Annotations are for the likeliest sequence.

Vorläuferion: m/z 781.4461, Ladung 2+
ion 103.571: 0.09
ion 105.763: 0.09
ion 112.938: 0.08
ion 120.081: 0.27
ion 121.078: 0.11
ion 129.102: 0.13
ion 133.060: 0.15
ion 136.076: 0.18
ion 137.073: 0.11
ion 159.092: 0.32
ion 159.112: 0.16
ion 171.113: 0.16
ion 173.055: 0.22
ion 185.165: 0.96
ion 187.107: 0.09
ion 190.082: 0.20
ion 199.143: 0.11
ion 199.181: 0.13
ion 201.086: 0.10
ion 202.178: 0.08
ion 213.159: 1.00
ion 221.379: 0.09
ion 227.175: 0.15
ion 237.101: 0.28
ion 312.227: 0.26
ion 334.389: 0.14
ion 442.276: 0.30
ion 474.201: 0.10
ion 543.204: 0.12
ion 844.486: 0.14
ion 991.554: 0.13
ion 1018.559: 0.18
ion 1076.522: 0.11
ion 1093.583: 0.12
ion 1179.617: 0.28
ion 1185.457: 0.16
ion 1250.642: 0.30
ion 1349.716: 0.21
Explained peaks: 120.081 = imm. F; 129.102 = y1-H2O; 171.113 = int. VA; 185.165 = a2; 199.143 = int. VV; 213.159 = b2; 312.227 = b3; 844.486 = y7; 991.554 = y8; 1179.617 = y10; 1250.642 = y11; 1349.716 = y12
Best candidate: IVVASTFEQIVLDK
Posterior probability: 90%
Also possible: nothing close
Molecular formula: C72H120N16O22 | Calculated mass: 1560.8763 Da | Share of listed intensity explained: 51% | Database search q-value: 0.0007 | Taxon: Physcomitrium patens

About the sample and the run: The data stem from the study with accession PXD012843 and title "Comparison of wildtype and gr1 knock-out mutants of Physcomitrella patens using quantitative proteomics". Taxon: Physcomitrium patens. Experimental condition: material: protonema; treatment: low light; mixed genotypes: wild type background (plastid roGFP2 sensor line) and gr1 knockout. Digestion of the proteins employed trypsin. The instrument in this experiment was Q Exactive; ions were fragmented by HCD.